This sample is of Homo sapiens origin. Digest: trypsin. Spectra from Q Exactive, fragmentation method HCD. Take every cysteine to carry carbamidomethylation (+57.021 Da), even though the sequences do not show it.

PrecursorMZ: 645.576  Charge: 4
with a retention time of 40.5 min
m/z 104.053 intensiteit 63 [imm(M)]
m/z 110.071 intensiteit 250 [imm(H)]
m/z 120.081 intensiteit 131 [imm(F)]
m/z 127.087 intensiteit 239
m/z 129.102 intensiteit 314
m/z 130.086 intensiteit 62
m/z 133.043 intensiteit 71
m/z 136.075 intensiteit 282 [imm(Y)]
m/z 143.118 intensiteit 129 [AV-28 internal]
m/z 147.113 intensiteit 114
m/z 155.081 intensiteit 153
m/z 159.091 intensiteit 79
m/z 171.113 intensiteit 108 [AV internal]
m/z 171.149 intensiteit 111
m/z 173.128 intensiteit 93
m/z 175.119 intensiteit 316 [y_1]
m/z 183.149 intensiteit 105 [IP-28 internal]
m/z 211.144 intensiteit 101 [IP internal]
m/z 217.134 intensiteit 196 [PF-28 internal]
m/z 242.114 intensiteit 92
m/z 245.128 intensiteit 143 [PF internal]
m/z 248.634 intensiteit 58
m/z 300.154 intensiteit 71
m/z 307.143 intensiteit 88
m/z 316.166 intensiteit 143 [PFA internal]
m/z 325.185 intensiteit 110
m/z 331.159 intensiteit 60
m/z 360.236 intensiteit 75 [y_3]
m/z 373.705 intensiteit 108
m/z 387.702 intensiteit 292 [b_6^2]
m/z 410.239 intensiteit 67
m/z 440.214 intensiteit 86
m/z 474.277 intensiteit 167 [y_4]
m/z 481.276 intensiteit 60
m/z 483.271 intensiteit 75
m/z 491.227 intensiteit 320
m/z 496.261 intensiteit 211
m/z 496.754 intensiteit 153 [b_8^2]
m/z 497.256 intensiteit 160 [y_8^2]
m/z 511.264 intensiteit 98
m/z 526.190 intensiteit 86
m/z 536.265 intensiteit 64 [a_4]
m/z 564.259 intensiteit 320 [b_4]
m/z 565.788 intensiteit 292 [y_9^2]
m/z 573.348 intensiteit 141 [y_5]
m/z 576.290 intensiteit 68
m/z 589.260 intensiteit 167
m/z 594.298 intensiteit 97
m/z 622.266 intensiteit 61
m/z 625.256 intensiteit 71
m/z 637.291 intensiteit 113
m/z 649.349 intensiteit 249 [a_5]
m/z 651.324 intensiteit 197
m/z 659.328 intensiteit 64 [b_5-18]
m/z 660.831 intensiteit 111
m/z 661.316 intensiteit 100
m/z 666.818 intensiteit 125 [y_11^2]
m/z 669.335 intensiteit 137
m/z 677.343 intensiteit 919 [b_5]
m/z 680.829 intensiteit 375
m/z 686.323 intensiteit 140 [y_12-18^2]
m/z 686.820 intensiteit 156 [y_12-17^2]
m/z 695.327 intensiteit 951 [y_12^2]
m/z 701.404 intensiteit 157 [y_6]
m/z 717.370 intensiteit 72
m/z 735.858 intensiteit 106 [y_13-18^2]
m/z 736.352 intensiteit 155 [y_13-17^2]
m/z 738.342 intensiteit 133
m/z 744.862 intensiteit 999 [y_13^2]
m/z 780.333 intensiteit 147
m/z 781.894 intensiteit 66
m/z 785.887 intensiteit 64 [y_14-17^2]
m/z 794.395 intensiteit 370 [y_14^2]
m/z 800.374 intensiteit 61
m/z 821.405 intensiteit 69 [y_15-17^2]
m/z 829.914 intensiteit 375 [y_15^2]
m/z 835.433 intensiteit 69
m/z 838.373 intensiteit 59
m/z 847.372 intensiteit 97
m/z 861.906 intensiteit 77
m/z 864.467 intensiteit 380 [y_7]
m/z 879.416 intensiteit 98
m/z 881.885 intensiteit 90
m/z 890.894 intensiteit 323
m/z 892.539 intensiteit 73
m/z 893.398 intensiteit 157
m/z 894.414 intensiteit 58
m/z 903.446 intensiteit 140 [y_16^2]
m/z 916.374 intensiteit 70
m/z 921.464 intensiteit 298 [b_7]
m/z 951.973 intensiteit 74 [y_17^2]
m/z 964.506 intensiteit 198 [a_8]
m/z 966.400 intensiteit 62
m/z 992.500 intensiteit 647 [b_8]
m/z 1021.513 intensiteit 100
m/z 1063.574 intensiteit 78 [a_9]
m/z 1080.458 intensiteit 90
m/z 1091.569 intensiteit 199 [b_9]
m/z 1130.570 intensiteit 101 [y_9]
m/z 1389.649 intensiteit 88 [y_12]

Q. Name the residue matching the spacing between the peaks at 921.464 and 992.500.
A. For a gap of 71.036, the match is alanine (A), with residue mass 71.037.

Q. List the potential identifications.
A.
1. FREMIPFAVVGSDHEYQVNGKR | confident, 99%

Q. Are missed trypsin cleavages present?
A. 2, on the C-terminal side of R2 and K21.